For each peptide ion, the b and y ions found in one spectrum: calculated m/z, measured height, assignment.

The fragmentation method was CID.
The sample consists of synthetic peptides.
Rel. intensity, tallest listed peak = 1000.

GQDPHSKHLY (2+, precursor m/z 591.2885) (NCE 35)
mz 182.081 abund 5 "y1"
mz 186.087 abund 31 "b2"
mz 268.117 abund 2 "b5++"
mz 295.165 abund 85 "y2"
mz 301.114 abund 76 "b3"
mz 375.680 abund 1 "b7++"
mz 392.709 abund 80 "y6++"
mz 398.167 abund 28 "b4"
mz 432.224 abund 237 "y3"
mz 441.235 abund 567 "y7++"
mz 444.210 abund 99 "b8++"
mz 498.749 abund 78 "y8++"
mz 500.752 abund 1000 "b9++"
mz 535.226 abund 50 "b5"
mz 560.319 abund 27 "y4"
mz 562.778 abund 8 "y9++"
mz 622.258 abund 29 "b6"
mz 647.351 abund 65 "y5"
mz 750.353 abund 74 "b7"
mz 784.410 abund 19 "y6"
mz 881.463 abund 172 "y7"
mz 887.412 abund 29 "b8"
mz 996.490 abund 28 "y8"
mz 1000.496 abund 3 "b9"

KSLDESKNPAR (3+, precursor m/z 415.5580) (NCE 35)
mz 123.582 abund 2 "y2++"
mz 172.108 abund 39 "y3++"
mz 175.119 abund 122 "y1"
mz 216.134 abund 52 "b2"
mz 229.130 abund 58 "y4++"
mz 246.156 abund 40 "y2"
mz 293.177 abund 54 "y5++"
mz 329.218 abund 27 "b3"
mz 330.664 abund 22 "b6++"
mz 336.693 abund 622 "y6++"
mz 343.209 abund 331 "y3"
mz 394.711 abund 242 "b7++"
mz 401.214 abund 571 "y7++"
mz 444.245 abund 106 "b4"
mz 451.733 abund 91 "b8++"
mz 457.252 abund 282 "y4"
mz 458.728 abund 91 "y8++"
mz 500.259 abund 39 "b9++"
mz 515.270 abund 162 "y9++"
mz 558.786 abund 1000 "y10++"
mz 573.288 abund 183 "b5"
mz 585.347 abund 13 "y5"
mz 660.320 abund 59 "b6"
mz 672.379 abund 21 "y6"
mz 788.415 abund 98 "b7"
mz 801.421 abund 3 "y7"
mz 902.458 abund 3 "b8"

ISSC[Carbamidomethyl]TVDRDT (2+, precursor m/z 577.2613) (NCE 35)
mz 201.123 abund 84 "b2"
mz 235.092 abund 28 "y2"
mz 288.155 abund 9 "b3"
mz 303.148 abund 4 "y5++"
mz 391.194 abund 133 "y3"
mz 433.687 abund 18 "y7++"
mz 448.186 abund 56 "b4"
mz 460.219 abund 115 "b8++"
mz 477.203 abund 254 "y8++"
mz 506.221 abund 300 "y4"
mz 517.732 abund 1000 "b9++"
mz 520.719 abund 94 "y9++"
mz 549.234 abund 45 "b5"
mz 605.289 abund 174 "y5"
mz 648.302 abund 58 "b6"
mz 706.337 abund 241 "y6"
mz 763.329 abund 68 "b7"
mz 866.367 abund 113 "y7"
mz 919.430 abund 74 "b8"
mz 953.399 abund 349 "y8"
mz 1034.457 abund 38 "b9"
mz 1040.431 abund 125 "y9"